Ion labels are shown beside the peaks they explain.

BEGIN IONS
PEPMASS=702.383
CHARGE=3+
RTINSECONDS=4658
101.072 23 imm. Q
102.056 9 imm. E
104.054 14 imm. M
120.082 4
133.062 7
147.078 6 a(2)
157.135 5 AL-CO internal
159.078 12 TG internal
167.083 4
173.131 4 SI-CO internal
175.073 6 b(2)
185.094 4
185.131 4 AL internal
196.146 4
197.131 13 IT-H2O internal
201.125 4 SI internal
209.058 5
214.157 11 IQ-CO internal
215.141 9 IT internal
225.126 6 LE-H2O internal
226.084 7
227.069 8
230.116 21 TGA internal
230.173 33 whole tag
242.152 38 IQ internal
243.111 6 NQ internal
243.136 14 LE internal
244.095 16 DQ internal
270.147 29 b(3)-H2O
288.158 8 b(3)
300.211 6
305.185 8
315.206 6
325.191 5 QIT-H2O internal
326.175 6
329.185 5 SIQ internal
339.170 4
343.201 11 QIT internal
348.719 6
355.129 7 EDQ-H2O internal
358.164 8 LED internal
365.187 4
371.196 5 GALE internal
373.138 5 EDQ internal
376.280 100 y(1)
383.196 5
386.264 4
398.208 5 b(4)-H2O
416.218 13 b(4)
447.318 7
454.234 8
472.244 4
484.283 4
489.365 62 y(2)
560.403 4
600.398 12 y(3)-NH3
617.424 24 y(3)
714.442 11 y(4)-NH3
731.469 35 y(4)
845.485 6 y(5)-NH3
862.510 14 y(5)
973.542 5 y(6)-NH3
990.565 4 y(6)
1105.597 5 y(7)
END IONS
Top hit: SSIQITGALEDQMNQLK[TMT6plex] (confident)
PTMs: a TMT 6/10/11-plex tag on K17; Matched intensity: 84%; Protein: Alpha-actinin-2 (Actn2, Q9JI91); Protein positions: 663-679; Neutral mass: 2104.127 Da; Order not fixed by the main ion series: I5-E10

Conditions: Conditions of this sample: organism: Mus musculus; material: skin; treatment: vehicle (propylene glycol, ethanol, water); time: 1 week; fraction: 4. Protease: trypsin. Run on Q Exactive, fragmented with HCD.